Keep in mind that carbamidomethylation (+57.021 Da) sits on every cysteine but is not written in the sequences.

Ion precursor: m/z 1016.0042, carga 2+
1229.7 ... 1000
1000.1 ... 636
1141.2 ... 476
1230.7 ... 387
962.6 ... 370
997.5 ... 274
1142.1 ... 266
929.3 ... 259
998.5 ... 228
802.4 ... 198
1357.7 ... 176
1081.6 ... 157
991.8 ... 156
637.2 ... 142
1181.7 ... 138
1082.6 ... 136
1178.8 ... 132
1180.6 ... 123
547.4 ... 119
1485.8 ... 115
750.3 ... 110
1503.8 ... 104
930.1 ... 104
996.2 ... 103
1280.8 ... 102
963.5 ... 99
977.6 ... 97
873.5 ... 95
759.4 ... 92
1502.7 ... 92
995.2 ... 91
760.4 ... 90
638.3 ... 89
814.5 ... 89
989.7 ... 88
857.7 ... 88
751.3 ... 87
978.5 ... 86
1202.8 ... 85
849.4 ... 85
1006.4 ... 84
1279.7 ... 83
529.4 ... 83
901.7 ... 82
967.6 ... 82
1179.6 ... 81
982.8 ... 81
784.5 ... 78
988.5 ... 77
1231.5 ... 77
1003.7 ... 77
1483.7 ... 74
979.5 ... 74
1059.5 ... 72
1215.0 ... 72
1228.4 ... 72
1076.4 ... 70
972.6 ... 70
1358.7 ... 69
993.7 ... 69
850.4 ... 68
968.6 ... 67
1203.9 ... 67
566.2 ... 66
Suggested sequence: ALETMQQPCTDAGVLAAVR (high, 90%)
Chemical formula: C84H143N25O29S2
Calculated mass: 2029.9925 Da
Share of listed intensity explained: 27%
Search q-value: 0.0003
Protein: Uncharacterized protein (CHLRE_12g510034v5, A0A2K3D2L9)
Taxon: Chlamydomonas reinhardtii
Residues whose order the peaks leave open: A1-M5, P8-C9, T10-V14, L15-R19
Labelled peaks: y5 = 529.4, y10 = 972.6, y12 = 1229.7, y13 = 1357.7, y14 = 1485.8, b7 = 802.4, b9 = 1059.5, b14 = 1502.7, b7-18 = 784.5, y12 M+1 = 1230.7, y13 M+1 = 1358.7, b14 M+1 = 1503.8

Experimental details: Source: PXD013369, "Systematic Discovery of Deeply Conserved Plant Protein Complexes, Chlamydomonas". The sample was prepared from Chlamydomonas reinhardtii. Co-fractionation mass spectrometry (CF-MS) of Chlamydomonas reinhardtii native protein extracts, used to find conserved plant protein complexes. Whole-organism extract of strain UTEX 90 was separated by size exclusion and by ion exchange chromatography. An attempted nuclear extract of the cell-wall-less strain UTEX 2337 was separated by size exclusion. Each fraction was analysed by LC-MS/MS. Conditions of this sample: run type: fraction series; material: whole cells; fraction: 50. Peptides were generated by digestion with trypsin. Fragmentation method: CID. Fragments were measured at unit resolution, so match them within 0.5 m/z.